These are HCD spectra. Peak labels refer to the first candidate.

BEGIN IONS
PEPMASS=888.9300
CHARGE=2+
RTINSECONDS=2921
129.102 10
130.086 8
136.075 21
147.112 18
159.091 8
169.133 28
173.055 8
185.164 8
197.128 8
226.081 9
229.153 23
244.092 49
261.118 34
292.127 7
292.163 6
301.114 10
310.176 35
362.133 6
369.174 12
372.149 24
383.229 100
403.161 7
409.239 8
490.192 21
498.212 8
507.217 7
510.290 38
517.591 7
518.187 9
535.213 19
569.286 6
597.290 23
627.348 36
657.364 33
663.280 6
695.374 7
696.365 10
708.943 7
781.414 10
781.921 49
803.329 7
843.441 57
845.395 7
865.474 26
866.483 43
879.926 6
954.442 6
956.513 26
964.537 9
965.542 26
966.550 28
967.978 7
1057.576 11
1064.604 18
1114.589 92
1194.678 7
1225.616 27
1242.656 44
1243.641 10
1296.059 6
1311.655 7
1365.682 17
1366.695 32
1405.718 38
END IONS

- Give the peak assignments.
  147.112 = y1 +K, 310.176 = y2 +Y, 409.239 = y3 +V, 510.290 = y4 +T, 657.364 = y5 +F, 843.441 = y6 +W, 956.513 = y7 +I, 1057.576 = y8 +T, 1114.589 = y9 +G, 1242.656 = y10 +Q, 1405.718 = y11 +Y, 244.092 = b3 +AGD, 372.149 = b4 +Q, 535.213 = b5 +Y, 663.280 = b6 +Q, 129.102 = y1-H2O, 130.086 = y1-NH3, 292.163 = y2-H2O, 1225.616 = y10-NH3, 226.081 = b3-H2O, 518.187 = b5-NH3, 803.329 = b8-H2O, 507.217 = a5, 879.926 = p-H2O++, 173.055 = internal GD, 292.127 = internal QY, 301.114 = internal GDQ, 136.075 = Y immonium, 159.091 = W immonium

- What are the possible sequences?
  {"AGDQYQGTIWFTVYK": "99%"}